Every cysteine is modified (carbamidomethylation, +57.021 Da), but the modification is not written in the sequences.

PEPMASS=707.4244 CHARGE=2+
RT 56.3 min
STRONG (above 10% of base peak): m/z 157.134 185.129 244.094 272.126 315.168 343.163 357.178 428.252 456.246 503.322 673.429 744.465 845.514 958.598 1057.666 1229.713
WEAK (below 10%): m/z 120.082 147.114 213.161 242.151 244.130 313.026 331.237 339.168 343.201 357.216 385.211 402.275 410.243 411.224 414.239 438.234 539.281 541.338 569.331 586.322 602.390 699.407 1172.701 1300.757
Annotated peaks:
y(1) 147.114
a(2) 157.134
b(2) 185.129
int(VI) 213.161
b(3) 242.151
int(AGD) 244.094
int(TAA) 244.130
int(GDV) 272.126
y(3) 331.237
b(4)-H2O 339.168
int(AGDV) 343.163
int(TAAV) 343.201
b(4) 357.178
int(ITAA) 357.216
int(GDVI) 385.211
y(4) 402.275
a(5) 428.252
b(5)-H2O 438.234
b(5) 456.246
y(5) 503.322
a(6) 541.338
b(6) 569.331
y(6) 602.390
y(7) 673.429
y(8) 744.465
y(9) 845.514
y(10) 958.598
y(11) 1057.666
y(12) 1172.701
y(13) 1229.713
y(14) 1300.757
Putative IDs:
- LAGDVITAAVTAAIK (confident)
Mods: none
Formula: C63H112N16O20
Calculated mass: 1412.8239 Da
Mass error: +7.3 ppm
Explained intensity: 91%
Backbone bonds with an ion: 13 of 14
Source protein: Reticulophagy regulator 1 (RETREG1, Q9H6L5)
Species: Homo sapiens
Observed mass: 1412.834 Da

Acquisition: This sample is of Homo sapiens origin. Which fragmentation method? HCD.